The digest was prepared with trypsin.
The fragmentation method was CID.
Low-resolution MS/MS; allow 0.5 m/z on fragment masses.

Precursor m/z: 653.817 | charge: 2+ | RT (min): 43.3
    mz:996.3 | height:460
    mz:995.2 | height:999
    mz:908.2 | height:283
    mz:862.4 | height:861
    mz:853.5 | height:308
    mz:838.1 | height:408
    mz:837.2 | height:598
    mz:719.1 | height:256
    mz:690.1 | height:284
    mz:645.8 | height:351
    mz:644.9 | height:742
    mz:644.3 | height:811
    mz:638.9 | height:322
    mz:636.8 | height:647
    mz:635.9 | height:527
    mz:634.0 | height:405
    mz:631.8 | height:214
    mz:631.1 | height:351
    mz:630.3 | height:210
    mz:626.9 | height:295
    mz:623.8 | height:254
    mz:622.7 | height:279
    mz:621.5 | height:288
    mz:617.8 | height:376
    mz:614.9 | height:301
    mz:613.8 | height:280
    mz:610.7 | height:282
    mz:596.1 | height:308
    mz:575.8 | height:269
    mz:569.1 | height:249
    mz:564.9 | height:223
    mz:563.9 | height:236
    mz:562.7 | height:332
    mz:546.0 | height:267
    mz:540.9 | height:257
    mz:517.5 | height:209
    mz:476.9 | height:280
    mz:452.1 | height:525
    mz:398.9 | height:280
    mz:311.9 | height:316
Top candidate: DPVSAFNVSADGK - 0.98
Mods: none
Elemental formula: C56H87N15O21
Intensity explained: 36%
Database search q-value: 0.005
Observed mass: 1305.619 Da
Order not fixed by the main ion series: P2-V3, N7-V8, S9-K13
Explained peaks:
476.9 y5
690.1 y7
837.2 y8
908.2 y9
995.2 y10
596.1 y12++
311.9 b3
398.9 b4
452.1 b5-H2O
644.9 precursor-H2O++
838.1 y8 isotope
996.3 y10 isotope